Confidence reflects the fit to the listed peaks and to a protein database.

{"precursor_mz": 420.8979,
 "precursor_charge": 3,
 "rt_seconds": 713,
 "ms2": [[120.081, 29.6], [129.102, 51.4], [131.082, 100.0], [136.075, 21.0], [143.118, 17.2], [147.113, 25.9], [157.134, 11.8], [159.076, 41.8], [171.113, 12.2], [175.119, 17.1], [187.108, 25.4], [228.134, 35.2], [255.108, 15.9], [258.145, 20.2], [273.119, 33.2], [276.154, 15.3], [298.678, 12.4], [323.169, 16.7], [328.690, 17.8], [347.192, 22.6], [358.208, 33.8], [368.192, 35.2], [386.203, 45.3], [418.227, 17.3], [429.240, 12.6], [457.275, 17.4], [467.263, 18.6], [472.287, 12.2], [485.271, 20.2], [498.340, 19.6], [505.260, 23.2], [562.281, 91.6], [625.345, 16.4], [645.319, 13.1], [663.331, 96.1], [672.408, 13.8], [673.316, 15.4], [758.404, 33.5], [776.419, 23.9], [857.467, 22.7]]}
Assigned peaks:
147.113  y1 +K
276.154  y2 +E
347.192  y3 +A
505.260  y5 +AS
562.281  y6 +G
663.331  y7 +T
776.419  y8 +L
159.076  b2 +SA
273.119  b4 +GG
386.203  b5 +I
485.271  b6 +V
129.102  y1-18
258.145  y2-18
645.319  y7-18
758.404  y8-18
857.467  y9-18
429.240  y9-18(2+)
255.108  b4-18
368.192  b5-18
467.263  b6-18
131.082  a2
358.208  a5
457.275  a6
143.118  int. GI-28
171.113  int. GI
228.134  int. GGI
Interpretation: SAGGIVLTGASAEK, 0.45; alternatively SAGGIVLTGSAAEK, 0.40
More than one peptide fits the precursor and some of the fragments.
Precursor neutral mass: 1259.672 Da

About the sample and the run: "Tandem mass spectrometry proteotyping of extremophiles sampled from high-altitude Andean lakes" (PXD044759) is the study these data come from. Cells grown in liquid culture; proteins loaded on SP3 beads, reduced, alkylated and trypsin-digested; peptides analysed by shotgun LC-MS/MS on a Q Exactive HF. Sample conditions: organism: unclassified Chromatiaceae bacterium; strain: isolate SS13; material: cells. The enzyme used for digestion was trypsin. Acquisition instrument: Q Exactive HF.